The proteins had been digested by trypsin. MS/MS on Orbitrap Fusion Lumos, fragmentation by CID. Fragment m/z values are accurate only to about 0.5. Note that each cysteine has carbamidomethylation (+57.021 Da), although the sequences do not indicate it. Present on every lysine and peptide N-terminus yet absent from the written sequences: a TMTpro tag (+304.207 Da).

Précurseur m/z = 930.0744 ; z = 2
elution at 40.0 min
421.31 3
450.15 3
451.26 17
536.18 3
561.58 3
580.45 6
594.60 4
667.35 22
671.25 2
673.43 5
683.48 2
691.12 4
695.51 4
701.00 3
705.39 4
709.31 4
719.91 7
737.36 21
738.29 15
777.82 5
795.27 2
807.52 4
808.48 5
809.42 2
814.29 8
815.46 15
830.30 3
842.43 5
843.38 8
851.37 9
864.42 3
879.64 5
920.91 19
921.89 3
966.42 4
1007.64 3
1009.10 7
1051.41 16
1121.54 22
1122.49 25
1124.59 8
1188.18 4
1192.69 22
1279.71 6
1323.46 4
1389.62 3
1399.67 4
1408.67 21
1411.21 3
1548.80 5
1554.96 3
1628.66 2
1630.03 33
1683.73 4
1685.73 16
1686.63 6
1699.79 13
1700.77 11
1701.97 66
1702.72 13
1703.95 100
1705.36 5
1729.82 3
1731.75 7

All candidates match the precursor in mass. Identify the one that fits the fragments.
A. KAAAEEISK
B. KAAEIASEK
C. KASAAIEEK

The answer is B. Count the b and y ions that match: 9 for A, 17 for B and 12 for C.

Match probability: 99%
Fragment annotation: {"y1 +K": 451.26, "y3 +SE": 667.35, "y4 +A": 738.29, "y5 +I": 851.37, "y7 +AE": 1051.41, "y8 +A": 1122.49, "b1 +K": 737.36, "b2 +A": 808.48, "b5 +AEI": 1121.54, "b6 +A": 1192.69, "b7 +S": 1279.71, "b8 +E": 1408.67, "a1": 709.31, "prec-H2O(2+)": 920.91, "b2+i": 809.42}